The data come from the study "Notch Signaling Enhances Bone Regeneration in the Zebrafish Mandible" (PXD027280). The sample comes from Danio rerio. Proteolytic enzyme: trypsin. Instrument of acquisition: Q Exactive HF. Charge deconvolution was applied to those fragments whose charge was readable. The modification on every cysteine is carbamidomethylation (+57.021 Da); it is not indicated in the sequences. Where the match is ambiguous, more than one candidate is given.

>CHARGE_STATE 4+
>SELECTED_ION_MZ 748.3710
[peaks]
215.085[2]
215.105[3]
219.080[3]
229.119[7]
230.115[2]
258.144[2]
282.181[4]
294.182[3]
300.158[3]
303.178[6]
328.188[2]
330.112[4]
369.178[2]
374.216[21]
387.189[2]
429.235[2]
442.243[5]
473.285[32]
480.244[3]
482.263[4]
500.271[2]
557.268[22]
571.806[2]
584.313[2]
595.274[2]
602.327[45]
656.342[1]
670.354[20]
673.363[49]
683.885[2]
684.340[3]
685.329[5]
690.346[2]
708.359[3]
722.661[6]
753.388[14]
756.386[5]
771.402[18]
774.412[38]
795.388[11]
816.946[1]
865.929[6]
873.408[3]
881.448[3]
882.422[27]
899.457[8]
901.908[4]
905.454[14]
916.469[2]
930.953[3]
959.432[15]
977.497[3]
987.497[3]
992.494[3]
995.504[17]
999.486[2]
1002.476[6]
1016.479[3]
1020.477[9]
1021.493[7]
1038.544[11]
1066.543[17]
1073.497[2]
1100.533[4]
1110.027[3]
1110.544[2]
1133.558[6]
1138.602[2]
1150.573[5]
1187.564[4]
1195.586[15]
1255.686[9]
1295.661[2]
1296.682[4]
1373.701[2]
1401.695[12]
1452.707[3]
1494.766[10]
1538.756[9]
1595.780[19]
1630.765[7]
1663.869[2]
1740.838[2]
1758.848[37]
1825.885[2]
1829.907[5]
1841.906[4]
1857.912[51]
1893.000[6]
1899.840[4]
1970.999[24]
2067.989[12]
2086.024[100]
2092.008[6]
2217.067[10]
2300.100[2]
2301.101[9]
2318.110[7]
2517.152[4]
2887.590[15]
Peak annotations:
mz,ion
303.178,y2 +QR
374.216,y3 +A
473.285,y4 +V
602.327,y5 +E
673.363,y6 +A
774.412,y7 +T
905.454,y8 +M
1020.477,y9 +D
1133.558,y10 +L
1452.707,y13 +GYV
795.388,y14²⁺ +H
2092.008,y19
1110.544,y20²⁺ +Q
442.243,b4
557.268,b5 +D
670.354,b6 +L
771.402,b7 +T
899.457,b8 +Q
1401.695,b13
1538.756,b14 +H
1595.780,b15 +G
1758.848,b16 +Y
1857.912,b17 +V
1970.999,b18 +L
2086.024,b19 +D
2217.067,b20 +M
2318.110,b21 +T
584.313,y5-H2O
656.342,y6-NH3
1002.476,y9-H2O
753.388,b7-H2O
881.448,b8-H2O
1740.838,b16-H2O
977.497,b18-NH3²⁺
1100.533,b20-NH3²⁺
2300.100,b21-H2O
2301.101,b21-NH3
1373.701,a13
1829.907,a17
215.105,internal-VD
229.119,internal-DL
230.115,internal-TQ
300.158,internal-AEV
328.188,internal-VLD
Possible sequences:
1) RAVDDLTQSTNSIHGYVLDMTAEVAQR [99%]
Mods: none; Elemental formula: C125H204N38O45S; Calculated mass: 2989.4563 Da; Precursor mass error: -0.5 ppm; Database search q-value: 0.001; Neutral mass: 2989.455 Da